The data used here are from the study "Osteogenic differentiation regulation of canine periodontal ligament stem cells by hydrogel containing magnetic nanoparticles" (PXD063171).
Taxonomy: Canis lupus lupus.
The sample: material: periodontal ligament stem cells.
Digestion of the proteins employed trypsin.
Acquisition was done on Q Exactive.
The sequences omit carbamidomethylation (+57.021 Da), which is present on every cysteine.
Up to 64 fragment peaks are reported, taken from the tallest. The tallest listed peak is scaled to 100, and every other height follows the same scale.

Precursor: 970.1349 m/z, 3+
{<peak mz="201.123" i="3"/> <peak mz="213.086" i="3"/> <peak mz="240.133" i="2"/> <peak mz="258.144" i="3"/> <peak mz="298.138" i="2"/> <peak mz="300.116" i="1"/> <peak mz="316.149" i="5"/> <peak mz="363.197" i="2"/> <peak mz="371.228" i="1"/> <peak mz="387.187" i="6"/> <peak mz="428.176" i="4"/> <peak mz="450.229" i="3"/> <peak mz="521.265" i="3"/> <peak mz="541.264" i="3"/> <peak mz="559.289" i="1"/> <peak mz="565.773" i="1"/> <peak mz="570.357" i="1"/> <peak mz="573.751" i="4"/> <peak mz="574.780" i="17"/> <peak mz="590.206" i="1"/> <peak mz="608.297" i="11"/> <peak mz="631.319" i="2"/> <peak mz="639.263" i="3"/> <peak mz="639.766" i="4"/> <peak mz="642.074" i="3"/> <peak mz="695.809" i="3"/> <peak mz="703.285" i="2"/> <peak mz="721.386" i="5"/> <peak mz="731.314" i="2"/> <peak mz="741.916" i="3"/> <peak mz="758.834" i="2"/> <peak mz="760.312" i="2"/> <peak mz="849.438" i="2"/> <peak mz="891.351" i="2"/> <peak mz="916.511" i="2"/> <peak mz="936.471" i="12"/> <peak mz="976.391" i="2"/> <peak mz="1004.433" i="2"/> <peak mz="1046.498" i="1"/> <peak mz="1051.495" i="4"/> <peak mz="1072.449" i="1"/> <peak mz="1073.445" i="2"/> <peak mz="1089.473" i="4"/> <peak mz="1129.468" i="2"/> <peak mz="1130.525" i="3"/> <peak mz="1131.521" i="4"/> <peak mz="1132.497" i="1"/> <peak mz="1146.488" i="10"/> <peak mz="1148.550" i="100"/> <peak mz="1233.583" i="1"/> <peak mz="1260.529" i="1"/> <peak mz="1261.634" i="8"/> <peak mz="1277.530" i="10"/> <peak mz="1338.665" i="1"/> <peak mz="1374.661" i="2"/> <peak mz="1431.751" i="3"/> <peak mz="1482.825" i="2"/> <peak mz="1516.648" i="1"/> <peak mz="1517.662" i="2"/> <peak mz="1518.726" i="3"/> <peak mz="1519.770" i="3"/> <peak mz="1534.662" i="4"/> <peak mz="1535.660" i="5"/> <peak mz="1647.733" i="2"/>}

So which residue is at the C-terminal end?
The residue is arginine (R).

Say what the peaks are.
{"363.20": "y3", "450.23": "y4", "521.27": "y5", "608.30": "y6", "721.39": "y7", "849.44": "y8", "936.47": "y9", "1051.50": "y10", "1148.55": "y11", "574.78": "y11++", "1261.63": "y12", "631.32": "y12++", "1431.75": "y14", "201.12": "b2", "316.15": "b3", "387.19": "b4", "976.39": "b9", "1089.47": "b10", "1146.49": "b11", "1277.53": "b12", "1534.66": "b15", "1647.73": "b16", "1131.52": "y11-NH3", "565.77": "y11-H2O++", "298.14": "b3-H2O", "1072.45": "b10-NH3", "1129.47": "b11-NH3", "1516.65": "b15-H2O", "213.09": "internal PD", "240.13": "internal LSG-H2O", "258.14": "internal LSG", "300.12": "internal PDS", "371.23": "internal LSGL", "428.18": "internal PDSQ", "541.26": "internal PDSQI", "590.21": "internal PCSNM", "703.29": "internal PCSNML", "1073.45": "b10-NH3 13C", "1517.66": "b15-H2O 13C", "1535.66": "b15 13C"}

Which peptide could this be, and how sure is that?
{"VTDAPCSNMLGMLSGLIPDSQISASSTR": "99%"}

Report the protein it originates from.
Neuropilin (NRP2, A0A8C0MLU9), residues 429 to 456.

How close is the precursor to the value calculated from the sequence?
Theoretical m/z = 970.1332, thus error = +1.8 ppm.

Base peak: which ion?
At m/z 1148.550 the ion is y11, which denotes the last 11 residues (PDSQISASSTR), charge 1+.